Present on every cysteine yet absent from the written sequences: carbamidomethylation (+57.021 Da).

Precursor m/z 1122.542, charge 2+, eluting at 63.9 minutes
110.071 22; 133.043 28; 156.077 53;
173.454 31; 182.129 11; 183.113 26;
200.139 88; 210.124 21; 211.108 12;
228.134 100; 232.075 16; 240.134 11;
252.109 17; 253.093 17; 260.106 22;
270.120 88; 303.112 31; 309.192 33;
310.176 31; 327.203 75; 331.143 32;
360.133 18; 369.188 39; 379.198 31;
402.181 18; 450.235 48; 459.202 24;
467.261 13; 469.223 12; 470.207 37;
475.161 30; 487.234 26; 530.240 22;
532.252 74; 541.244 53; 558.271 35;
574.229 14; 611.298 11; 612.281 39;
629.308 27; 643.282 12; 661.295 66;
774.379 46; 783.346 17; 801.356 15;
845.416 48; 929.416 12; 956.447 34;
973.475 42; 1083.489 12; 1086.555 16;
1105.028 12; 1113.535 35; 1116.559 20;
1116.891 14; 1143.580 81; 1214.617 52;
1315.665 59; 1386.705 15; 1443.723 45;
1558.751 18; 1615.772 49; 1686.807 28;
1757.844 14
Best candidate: QVVCAAGDGATAGIQALEYVNH (almost certain, 99%)
PTMs: only the fixed ones | Intensity explained: 85% | Bond coverage: 20 of 21
Marked peaks: {"156.077": "y1", "270.120": "y2", "369.188": "y3", "532.252": "y4", "661.295": "y5", "774.379": "y6", "845.416": "y7", "973.475": "y8", "1086.555": "y9", "1143.580": "y10", "1214.617": "y11", "1315.665": "y12", "1386.705": "y13", "1443.723": "y14", "1558.751": "y15", "1615.772": "y16", "1686.807": "y17", "1757.844": "y18", "228.134": "b2", "327.203": "b3", "487.234": "b4", "558.271": "b5", "629.308": "b6", "801.356": "b8", "929.416": "b10", "252.109": "y2-H2O", "253.093": "y2-NH3", "643.282": "y5-H2O", "956.447": "y8-NH3", "210.124": "b2-H2O", "211.108": "b2-NH3", "309.192": "b3-H2O", "310.176": "b3-NH3", "469.223": "b4-H2O", "470.207": "b4-NH3", "541.244": "b5-NH3", "611.298": "b6-H2O", "612.281": "b6-NH3", "783.346": "b8-H2O", "1083.489": "b12-H2O", "200.139": "a2", "1113.535": "precursor-H2O^2", "232.075": "internal-CA", "260.106": "internal-VC", "303.112": "internal-CAA", "331.143": "internal-VCA", "360.133": "internal-CAAG", "402.181": "internal-VCAA", "110.071": "imm H", "133.043": "imm C(cam)"}

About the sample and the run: The study covers Sulfurospirillum multivorans and Sulfurospirillum cavolei NBRC 109482. Sample details: material: cells; extract: crude extract, short SDS gel cleanup. Cleaved with trypsin. The measurements used Orbitrap Fusion as the mass spectrometer and HCD for fragmentation.